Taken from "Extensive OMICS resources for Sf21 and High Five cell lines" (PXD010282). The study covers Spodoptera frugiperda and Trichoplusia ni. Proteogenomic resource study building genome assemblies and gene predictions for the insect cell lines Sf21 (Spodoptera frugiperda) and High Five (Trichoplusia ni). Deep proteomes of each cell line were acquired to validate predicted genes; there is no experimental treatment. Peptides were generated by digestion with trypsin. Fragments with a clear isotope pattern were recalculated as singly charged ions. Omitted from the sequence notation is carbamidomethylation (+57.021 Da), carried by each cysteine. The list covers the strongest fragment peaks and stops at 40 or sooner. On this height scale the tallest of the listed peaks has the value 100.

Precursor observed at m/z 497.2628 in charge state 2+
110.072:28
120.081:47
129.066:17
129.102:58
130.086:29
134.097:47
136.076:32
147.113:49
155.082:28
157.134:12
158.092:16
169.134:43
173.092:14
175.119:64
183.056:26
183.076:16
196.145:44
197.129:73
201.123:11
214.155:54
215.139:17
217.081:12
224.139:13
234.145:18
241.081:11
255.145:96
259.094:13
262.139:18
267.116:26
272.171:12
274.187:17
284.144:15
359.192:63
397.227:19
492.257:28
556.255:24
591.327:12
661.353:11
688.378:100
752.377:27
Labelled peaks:
175.119 y1+
556.255 y4+
752.377 y6+
158.092 y1-NH3+
492.257 y4-CH4SO+
591.327 y5-CH4SO+
688.378 y6-CH4SO+
224.139 b2-H2O+
214.155 a2+
136.076 imm. Y
Sequences that fit:
1. QLPVYAM[+15.9949]R - likely